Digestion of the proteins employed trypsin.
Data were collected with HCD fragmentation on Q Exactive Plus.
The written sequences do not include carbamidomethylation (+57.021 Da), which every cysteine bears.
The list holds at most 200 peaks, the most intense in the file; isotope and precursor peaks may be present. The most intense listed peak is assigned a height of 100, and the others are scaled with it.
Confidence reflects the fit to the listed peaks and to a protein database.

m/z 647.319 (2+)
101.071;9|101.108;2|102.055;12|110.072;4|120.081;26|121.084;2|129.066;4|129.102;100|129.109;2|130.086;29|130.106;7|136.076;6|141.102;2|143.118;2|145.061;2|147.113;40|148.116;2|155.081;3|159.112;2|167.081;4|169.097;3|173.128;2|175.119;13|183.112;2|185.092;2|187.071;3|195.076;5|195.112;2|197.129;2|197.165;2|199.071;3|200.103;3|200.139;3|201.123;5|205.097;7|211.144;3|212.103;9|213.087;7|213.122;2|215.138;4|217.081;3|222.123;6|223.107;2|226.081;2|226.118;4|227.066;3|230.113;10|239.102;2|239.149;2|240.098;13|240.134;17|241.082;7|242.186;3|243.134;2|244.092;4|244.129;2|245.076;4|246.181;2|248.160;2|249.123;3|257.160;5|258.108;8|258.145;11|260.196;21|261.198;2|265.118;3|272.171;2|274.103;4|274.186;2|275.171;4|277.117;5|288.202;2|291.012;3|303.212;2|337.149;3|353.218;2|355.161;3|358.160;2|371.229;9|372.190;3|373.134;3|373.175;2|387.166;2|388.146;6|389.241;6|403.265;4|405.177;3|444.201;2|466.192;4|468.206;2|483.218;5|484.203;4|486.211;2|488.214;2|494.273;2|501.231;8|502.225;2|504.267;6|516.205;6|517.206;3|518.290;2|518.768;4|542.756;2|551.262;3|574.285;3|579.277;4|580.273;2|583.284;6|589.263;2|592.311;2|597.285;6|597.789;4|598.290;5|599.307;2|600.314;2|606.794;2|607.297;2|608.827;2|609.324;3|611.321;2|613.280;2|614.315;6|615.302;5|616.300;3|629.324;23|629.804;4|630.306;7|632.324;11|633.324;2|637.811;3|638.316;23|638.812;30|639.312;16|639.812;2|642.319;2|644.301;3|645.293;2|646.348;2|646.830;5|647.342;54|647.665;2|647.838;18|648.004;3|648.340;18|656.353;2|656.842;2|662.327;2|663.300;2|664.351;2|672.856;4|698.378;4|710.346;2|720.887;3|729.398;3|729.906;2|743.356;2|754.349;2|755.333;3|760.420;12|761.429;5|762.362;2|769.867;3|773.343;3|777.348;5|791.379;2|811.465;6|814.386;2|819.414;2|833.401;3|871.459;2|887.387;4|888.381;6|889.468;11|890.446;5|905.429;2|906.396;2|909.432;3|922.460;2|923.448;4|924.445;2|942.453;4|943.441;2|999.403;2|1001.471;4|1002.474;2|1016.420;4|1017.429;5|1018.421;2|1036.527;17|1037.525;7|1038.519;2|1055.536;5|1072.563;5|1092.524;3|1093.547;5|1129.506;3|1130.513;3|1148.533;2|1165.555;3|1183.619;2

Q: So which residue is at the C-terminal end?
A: Lysine, K.

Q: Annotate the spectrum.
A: 101.071 [a1] | 101.108 [Imm-K] | 102.055 [Imm-E] | 120.081 [Imm-F] | 121.084 [Imm-F 13C] | 129.102 [y1-H2O] | 130.086 [y1-NH3] | 130.106 [y1-H2O 13C] | 147.113 [y1] | 148.116 [y1 13C] | 215.138 [int EL-CO] | 217.081 [int DE-CO] | 227.066 [int DE-H2O] | 230.113 [a2] | 240.098 [b2-H2O] | 240.134 [int EK-H2O] | 241.082 [b2-NH3] | 242.186 [y2-H2O] | 243.134 [int EL] | 244.092 [int QD] | 245.076 [int DE] | 249.123 [int EF-CO] | 257.160 [int KQ] | 258.108 [b2] | 258.145 [int EK] | 260.196 [y2] | 261.198 [y2 13C] | 277.117 [int EF] | 358.160 [int DEL] | 371.229 [y3-H2O] | 372.190 [int KQD] | 373.134 [int QDE] | 387.166 [b3-H2O] | 388.146 [b3-NH3] | 389.241 [y3] | 405.177 [b3] | 444.201 [b7-H2O²⁺] | 501.231 [int EKQD] | 504.267 [y4] | 516.205 [b4-H2O] | 517.206 [b4-H2O 13C] | 518.768 [y8²⁺] | 574.285 [y9-H2O²⁺] | 583.284 [y9²⁺] | 614.315 [y5-H2O] | 615.302 [y5-NH3] | 616.300 [y5-NH3 13C] | 632.324 [y5] | 633.324 [y5 13C] | 638.316 [prec-H2O²⁺] | 638.812 [prec-NH3²⁺] | 639.312 [prec-NH3²⁺ 13C] | 639.812 [prec-NH3²⁺ 13C2] | 644.301 [b5-H2O] | 645.293 [b5-NH3] | 760.420 [y6] | 761.429 [y6 13C] | 773.343 [b6-NH3] | 871.459 [y7-H2O] | 887.387 [b7-H2O] | 888.381 [b7-NH3] | 889.468 [y7] | 1036.527 [y8] | 1037.525 [y8 13C] | 1038.519 [y8 13C2] | 1129.506 [b9-H2O] | 1130.513 [b9-H2O 13C]

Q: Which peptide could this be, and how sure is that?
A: QEFEKQDELK (prob. 0.99)

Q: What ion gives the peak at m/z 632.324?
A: The m/z 632.324 peak is y5, meaning the last 5 residues (QDELK), charge 1+.